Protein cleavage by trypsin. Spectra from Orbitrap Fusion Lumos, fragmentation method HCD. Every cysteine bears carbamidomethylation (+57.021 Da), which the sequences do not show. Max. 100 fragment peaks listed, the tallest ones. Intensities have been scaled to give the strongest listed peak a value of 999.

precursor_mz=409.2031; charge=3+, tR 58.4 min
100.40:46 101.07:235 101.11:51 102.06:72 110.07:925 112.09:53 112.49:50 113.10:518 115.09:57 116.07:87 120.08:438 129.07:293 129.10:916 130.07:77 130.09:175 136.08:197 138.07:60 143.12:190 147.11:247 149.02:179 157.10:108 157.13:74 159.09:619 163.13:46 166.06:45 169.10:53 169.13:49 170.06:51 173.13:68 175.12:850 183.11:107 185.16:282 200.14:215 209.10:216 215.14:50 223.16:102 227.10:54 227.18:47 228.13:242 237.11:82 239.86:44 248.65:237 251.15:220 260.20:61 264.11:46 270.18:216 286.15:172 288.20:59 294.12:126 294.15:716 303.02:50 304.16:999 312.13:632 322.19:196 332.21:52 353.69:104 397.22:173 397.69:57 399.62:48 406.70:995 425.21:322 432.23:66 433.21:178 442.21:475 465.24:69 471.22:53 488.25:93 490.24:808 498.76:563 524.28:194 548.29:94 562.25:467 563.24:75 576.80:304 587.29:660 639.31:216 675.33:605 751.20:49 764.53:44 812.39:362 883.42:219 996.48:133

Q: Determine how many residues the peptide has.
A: Peptide length = 10 residues.

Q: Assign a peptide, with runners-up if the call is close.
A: SSHIVDPWER, probability 99%

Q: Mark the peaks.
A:
304.16	y2
110.07	imm(H)
175.12	y1
490.24	y3
294.15	y4++
587.29	y4
312.13	b3
159.09	imm(W)
425.21	b4
639.31	b6
524.28	b5
397.22	a4
286.15	y2-H2O
294.12	b3-H2O
237.11	y3-NH3++
102.06	imm(E)
465.24	HIVD internal
112.09	imm(R-NH3)
Likely interfering peptide: AGVLAHLEEER [z=3] - b2 129.07, b3 228.13, y3 433.21, y4 562.25, y5 675.33, y6 812.39, y7 883.42